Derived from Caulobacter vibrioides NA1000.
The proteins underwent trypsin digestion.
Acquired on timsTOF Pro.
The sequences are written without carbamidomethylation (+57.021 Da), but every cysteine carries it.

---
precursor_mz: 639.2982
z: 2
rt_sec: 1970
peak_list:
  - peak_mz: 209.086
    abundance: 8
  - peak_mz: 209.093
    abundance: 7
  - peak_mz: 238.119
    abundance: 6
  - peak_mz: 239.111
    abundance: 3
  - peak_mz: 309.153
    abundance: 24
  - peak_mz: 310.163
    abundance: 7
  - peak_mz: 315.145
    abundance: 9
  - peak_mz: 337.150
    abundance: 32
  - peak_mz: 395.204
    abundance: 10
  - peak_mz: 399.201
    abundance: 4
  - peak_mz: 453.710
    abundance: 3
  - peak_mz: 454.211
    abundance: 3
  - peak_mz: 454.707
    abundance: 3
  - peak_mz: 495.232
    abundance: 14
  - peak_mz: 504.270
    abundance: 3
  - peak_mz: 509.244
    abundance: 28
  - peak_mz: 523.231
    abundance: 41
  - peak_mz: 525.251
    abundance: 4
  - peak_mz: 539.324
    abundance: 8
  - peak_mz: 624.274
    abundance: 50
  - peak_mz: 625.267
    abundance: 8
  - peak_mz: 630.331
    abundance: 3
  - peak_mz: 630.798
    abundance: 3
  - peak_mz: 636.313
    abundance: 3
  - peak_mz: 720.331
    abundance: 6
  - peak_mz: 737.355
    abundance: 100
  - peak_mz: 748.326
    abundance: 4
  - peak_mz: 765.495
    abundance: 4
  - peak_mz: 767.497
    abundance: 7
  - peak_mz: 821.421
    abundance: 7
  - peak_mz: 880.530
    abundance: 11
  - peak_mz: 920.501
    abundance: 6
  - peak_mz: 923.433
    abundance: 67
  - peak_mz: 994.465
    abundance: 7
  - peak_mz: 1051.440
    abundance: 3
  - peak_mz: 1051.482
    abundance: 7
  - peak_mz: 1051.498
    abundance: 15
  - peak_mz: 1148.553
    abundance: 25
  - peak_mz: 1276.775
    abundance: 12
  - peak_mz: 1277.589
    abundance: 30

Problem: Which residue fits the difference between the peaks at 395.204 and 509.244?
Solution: With a residue mass of 114.043, asparagine (N) matches the gap of 114.040.

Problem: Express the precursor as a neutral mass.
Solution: 1276.582 Da = 2 × (m/z − 1.00728).

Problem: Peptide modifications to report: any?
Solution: Negative.

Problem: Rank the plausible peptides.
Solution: EPGAWLDNYGR (confidence 0.99)

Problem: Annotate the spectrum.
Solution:
- b2-H2O, 209.093
- int(GAW), 315.145
- b4-H2O, 337.150
- y3, 395.204
- y7-NH3^2, 453.710
- y7-NH3^2 M+1, 454.211
- y4, 509.244
- b5-H2O, 523.231
- y5, 624.274
- precursor-NH3^2, 630.798
- b6-H2O, 636.313
- y6-NH3, 720.331
- y6, 737.355
- y7, 923.433
- y8, 994.465
- y9, 1051.498
- y10, 1148.553
- precursor, 1277.589